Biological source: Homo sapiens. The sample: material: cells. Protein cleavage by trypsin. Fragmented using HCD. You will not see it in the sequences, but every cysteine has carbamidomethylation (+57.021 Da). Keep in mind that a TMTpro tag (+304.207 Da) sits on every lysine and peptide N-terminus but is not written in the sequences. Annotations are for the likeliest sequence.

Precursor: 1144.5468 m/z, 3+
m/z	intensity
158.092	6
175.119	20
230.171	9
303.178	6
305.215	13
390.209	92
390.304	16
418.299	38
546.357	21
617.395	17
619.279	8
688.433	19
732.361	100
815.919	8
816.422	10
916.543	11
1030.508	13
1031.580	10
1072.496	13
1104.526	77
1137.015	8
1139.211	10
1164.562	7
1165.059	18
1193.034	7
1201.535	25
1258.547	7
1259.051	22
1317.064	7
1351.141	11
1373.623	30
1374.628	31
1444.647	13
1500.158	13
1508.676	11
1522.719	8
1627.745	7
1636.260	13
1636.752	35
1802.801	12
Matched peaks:
y1-NH3: 158.092
y1: 175.119
y3: 303.178
tag ion: 305.215
y4: 390.209
a1: 390.304
b1: 418.299
b2: 546.357
b3: 617.395
y7: 619.279
b4: 688.433
y8: 732.361
b13++: 815.919
b13++ isotope: 816.422
b6: 916.543
b7: 1031.580
y12: 1104.526
b20++: 1164.562
b20++ isotope: 1165.059
y13-H2O: 1201.535
y26++: 1258.547
y15: 1373.623
y15 isotope: 1374.628
ID: LQAALDDEEAGGRPAMEPGN[Deamidated]GSLDLGGDSAGR, 90%
Modified residues: deamidation on N20 | Calculated monoisotopic mass: 3430.6231 Da | Precursor mass error: -1.3 ppm | Share of listed intensity explained: 74% | Bond coverage: 14 of 31 | Taxon: Homo sapiens